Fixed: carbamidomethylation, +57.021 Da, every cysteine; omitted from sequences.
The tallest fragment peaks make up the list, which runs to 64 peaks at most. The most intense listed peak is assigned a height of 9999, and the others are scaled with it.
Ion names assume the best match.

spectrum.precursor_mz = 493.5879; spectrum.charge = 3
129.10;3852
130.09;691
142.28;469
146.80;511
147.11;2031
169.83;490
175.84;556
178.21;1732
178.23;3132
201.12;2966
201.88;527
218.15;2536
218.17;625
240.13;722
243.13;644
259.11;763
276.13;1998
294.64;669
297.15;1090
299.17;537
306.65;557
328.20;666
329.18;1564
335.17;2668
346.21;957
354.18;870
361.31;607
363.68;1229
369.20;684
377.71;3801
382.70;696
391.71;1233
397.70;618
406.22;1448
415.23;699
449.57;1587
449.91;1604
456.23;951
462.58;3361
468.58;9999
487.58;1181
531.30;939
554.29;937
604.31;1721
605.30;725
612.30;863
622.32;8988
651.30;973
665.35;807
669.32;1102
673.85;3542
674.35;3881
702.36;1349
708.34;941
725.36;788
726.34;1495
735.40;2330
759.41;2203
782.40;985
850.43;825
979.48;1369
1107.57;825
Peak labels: 147.11 = y1 +K, 218.15 = y2 +A, 346.21 = y3 +Q, 622.32 = y5 +EF, 735.40 = y6 +L, 850.43 = y7 +D, 979.48 = y8 +E, 1107.57 = y9 +K, 554.29 = y9(2+), 129.10 = y1-H2O, 130.09 = y1-NH3, 201.12 = y2-NH3, 328.20 = y3-H2O, 329.18 = y3-NH3, 604.31 = y5-H2O, 605.30 = y5-NH3, 354.18 = b2-H2O, 612.30 = b4-NH3, 726.34 = b5-H2O, 363.68 = b5-H2O(2+), 487.58 = precursor-H2O(3+)
First choice: EK(gg)KEDLEFQAK - good, 95%
Molecular formula: C64H103N17O23 | Monoisotopic mass: 1477.7413 Da | Error: +0.4 ppm | Explained intensity: 38% | Bonds covered: 8 of 10

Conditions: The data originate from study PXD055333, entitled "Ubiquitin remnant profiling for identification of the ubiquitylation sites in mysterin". Organism: Homo sapiens. The sample: strain: HEK293T; material: cells; extract: K-ε-GG ubiquitin remnant peptide enrichment. Cleavage enzyme: trypsin. The instrument was Orbitrap Fusion Lumos, and the fragmentation method was HCD.